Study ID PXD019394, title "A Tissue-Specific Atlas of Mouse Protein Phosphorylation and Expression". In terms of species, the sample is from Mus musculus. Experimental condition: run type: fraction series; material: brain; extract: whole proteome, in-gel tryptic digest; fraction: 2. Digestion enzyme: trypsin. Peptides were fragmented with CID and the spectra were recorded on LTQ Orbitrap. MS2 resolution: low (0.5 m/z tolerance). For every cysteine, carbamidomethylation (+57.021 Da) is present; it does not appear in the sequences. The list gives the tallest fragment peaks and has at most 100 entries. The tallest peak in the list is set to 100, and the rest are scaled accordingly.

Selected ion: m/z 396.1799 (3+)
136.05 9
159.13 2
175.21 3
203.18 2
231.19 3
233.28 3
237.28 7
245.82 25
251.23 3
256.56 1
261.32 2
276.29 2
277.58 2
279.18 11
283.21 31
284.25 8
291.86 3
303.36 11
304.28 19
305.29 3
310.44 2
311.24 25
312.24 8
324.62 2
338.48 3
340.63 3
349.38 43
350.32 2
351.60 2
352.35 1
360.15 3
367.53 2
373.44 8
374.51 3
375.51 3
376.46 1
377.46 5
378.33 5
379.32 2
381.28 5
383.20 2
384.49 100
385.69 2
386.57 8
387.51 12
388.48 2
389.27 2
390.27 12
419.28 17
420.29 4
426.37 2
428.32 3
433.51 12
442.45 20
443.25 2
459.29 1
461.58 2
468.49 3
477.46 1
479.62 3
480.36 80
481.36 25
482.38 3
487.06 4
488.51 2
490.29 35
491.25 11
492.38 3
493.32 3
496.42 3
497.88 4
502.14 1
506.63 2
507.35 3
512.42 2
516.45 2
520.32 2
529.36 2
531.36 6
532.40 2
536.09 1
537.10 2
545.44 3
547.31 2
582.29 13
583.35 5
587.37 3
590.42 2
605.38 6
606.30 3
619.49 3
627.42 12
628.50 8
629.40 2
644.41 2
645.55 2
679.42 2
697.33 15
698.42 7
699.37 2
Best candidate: RFDYDWER (prob. 98%)
Modified residues: none
Formula: C54H71N15O16
Cleavages seen: 4 of 7
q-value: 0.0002
Observed mass: 1185.518 Da
Fragment ions:
| m/z | ion |
|---|---|
| 136.05 | immonium Y |
| 175.21 | y1 |
| 245.82 | y3^2 |
| 303.36 | y4^2 |
| 304.28 | b2 or y2 |
| 349.38 | b5^2 |
| 384.49 | y5^2 |
| 390.27 | parent-18^3 |
| 419.28 | b3 |
| 420.29 | b3 iso1 |
| 442.45 | y6^2 or b6^2 |
| 490.29 | y3 |
| 491.25 | y3 iso1 |
| 582.29 | b4 |
| 583.35 | b4 iso1 |
| 605.38 | y4 |
| 606.30 | y4 iso1 |
| 697.33 | b5 |
| 698.42 | b5 iso1 |